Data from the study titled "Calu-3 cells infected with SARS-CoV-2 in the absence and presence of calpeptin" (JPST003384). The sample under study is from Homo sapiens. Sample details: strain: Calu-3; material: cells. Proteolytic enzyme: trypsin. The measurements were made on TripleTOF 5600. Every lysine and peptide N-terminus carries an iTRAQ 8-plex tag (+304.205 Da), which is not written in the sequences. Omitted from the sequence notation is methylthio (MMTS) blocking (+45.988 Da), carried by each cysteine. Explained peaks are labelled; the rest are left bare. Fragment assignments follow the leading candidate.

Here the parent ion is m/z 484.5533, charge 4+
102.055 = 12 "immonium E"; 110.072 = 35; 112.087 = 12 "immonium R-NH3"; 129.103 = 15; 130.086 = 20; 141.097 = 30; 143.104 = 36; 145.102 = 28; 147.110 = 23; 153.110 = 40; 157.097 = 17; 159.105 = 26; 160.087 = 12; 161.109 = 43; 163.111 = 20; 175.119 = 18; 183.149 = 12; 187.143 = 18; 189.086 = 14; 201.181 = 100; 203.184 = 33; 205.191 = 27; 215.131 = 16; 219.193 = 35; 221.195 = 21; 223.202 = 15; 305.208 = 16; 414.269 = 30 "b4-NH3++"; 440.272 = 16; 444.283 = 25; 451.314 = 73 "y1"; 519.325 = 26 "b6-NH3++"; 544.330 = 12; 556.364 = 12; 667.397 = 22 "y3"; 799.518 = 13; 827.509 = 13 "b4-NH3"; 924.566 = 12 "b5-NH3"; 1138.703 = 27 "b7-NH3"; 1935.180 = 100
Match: RLNRPLTLSEK (prob. 60%)